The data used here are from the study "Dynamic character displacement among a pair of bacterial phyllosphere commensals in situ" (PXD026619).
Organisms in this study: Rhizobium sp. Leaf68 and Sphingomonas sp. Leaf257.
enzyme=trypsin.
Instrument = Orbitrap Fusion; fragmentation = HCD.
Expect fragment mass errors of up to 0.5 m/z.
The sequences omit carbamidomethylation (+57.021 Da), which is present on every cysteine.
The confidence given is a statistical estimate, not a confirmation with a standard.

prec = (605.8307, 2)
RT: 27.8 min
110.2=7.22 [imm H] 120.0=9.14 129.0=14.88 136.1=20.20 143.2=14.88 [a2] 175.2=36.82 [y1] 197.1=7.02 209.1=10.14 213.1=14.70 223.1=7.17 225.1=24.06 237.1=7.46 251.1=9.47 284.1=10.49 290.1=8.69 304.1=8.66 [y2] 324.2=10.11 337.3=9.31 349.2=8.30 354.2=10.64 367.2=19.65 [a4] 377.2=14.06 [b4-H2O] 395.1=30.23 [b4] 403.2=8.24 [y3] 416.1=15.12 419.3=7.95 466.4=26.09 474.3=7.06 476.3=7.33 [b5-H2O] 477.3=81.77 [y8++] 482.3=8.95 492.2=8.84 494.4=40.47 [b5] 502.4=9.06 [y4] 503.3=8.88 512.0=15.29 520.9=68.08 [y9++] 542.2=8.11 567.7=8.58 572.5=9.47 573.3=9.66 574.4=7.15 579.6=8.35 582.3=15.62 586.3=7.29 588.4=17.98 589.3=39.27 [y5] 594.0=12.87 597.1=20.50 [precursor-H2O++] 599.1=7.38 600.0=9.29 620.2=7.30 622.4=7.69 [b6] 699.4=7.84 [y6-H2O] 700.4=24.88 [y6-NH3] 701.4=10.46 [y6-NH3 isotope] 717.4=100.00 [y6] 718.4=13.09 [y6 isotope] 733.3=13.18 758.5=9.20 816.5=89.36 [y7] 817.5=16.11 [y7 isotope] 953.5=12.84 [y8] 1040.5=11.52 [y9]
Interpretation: GLSHVQSVVER 99%
Chemical formula: C51H87N17O17; Theoretical neutral mass: 1209.6466 Da; Error: +0.2 ppm; Bonds covered: 9 of 10; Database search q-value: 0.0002; Observed mass: 1209.647 Da; Residues the ladder does not order: G1-L2